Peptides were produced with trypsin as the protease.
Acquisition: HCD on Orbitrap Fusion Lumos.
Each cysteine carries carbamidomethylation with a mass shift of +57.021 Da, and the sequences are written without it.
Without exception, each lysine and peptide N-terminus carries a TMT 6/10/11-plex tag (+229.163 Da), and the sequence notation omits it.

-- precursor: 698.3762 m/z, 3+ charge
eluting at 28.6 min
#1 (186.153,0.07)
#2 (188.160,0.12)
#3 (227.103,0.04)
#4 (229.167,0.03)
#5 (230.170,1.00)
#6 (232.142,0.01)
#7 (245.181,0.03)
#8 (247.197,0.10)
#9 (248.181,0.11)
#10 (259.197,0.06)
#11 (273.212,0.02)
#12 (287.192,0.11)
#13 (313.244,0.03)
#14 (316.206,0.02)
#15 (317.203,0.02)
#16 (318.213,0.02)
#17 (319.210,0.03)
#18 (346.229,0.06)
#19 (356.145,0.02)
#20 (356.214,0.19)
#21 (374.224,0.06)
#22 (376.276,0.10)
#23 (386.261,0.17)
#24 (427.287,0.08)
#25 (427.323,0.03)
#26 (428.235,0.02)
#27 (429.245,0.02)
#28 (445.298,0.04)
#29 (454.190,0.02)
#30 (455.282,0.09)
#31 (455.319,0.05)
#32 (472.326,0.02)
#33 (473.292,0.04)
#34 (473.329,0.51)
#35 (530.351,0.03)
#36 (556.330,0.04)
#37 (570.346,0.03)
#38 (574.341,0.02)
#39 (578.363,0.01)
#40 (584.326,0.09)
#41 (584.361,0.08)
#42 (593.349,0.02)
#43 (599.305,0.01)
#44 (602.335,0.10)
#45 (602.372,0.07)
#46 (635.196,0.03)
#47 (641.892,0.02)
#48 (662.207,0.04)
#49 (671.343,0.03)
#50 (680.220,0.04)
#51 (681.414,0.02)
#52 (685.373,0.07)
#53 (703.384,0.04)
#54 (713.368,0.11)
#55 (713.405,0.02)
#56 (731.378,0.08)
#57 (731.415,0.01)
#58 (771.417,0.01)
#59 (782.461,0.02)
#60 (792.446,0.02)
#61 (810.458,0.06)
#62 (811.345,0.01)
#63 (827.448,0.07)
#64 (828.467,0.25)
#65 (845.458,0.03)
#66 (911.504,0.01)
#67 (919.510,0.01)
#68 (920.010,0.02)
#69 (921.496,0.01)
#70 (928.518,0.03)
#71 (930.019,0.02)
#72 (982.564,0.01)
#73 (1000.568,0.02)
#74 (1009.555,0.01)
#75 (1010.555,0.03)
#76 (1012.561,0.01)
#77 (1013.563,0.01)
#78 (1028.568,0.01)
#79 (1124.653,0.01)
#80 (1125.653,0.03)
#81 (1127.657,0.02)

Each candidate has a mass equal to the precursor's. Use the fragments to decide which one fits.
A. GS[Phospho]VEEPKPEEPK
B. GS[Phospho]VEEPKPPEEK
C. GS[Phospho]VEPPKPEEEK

A = GS[Phospho]VEEPKPEEPK. b and y ions matched in the spectrum: 9 for A, 7 for B and 3 for C.

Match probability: 99%
Peak identities:
230.170 cleaved tag
473.329 y2
828.467 y5
356.214 b2-H3PO4
713.368 b5-H3PO4
287.192 b1
376.276 y1
584.326 b4-H3PO4
455.282 b3-H3PO4
584.361 y3-H2O
602.372 y3
259.197 a1
810.458 y5-H2O
455.319 y2-H2O
356.145 internal-EEP
641.892 y7++
454.190 b2
681.414 internal-EPKP
713.405 y4-H2O
731.415 y4
811.345 b5